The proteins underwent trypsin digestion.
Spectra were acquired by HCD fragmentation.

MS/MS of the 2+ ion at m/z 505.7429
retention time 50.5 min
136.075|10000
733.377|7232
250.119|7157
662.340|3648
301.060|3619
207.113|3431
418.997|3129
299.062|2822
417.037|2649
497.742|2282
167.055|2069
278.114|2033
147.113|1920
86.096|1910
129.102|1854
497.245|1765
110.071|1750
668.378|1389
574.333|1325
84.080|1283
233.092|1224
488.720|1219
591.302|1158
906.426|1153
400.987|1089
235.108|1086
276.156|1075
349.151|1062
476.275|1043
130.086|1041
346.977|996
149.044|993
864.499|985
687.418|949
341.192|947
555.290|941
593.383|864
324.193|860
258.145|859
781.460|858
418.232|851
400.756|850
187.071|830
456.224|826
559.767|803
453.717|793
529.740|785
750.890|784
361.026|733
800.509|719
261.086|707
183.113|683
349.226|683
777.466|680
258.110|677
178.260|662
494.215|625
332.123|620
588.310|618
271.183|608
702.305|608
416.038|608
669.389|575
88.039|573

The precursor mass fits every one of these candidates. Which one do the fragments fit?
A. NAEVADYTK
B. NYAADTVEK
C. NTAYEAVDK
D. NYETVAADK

Which one? B, NYAADTVEK.

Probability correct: 99%
Ion assignments: y1 147.113; y2 276.156; y4 476.275; y5 591.302; y6 662.340; y7 733.377; b2 278.114; b3 349.151; y1-H2O 129.102; y1-NH3 130.086; y2-H2O 258.145; b2-NH3 261.086; b3-NH3 332.123; a2 250.119; int(AAD) 258.110; imm. K-NH3 84.080; imm. D 88.039; imm. Y 136.075